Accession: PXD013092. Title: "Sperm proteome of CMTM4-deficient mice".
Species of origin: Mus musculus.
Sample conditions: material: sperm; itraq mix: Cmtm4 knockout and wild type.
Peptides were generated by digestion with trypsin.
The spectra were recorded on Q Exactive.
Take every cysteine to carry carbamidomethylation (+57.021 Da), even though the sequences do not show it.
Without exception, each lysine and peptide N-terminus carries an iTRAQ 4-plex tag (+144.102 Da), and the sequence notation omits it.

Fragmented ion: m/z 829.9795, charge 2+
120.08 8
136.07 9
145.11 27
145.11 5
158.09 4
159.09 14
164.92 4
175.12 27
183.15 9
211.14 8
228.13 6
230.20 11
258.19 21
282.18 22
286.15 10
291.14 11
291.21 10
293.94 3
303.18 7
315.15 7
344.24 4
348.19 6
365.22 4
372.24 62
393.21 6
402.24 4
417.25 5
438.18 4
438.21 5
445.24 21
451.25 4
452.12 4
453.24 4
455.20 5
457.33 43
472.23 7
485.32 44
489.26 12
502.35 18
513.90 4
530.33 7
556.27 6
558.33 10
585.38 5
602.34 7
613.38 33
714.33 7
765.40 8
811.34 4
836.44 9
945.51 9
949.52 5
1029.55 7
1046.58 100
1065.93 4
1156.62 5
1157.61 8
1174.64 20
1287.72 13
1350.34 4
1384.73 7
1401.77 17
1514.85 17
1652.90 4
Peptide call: LNLQPLAYLWQR
Match confidence: high
Explained intensity: 79%
Backbone bonds with an ion: 11 of 11
Source protein: Diphthine--ammonia ligase (Dph6, Q9CQ28)
Protein positions: 133-144
Order not fixed by the main ion series: none
Fragment ions:
175.12 y1+ +R
303.18 y2+ +Q
489.26 y3+ +W
602.34 y4+ +L
765.40 y5+ +Y
836.44 y6+ +A
949.52 y7+ +L
1046.58 y8+ +P
1174.64 y9+ +Q
1287.72 y10+ +L
1401.77 y11+ +N
258.19 b1+ +L
372.24 b2+ +N
485.32 b3+ +L
613.38 b4+ +Q
158.09 y1-NH3+
286.15 y2-NH3+
472.23 y3-NH3+
1029.55 y8-NH3+
1157.61 y9-NH3+
1384.73 y11-NH3+
230.20 a1+
344.24 a2+
457.33 a3+
585.38 a4+
183.15 internal-PL-CO
211.14 internal-PL
228.13 internal-NL
282.18 internal-PLA
315.15 internal-WQ
348.19 internal-LAY
445.24 internal-PLAY
453.24 internal-NLQP
558.33 internal-PLAYL
136.07 immonium Y
159.09 immonium W
145.11 cleaved tag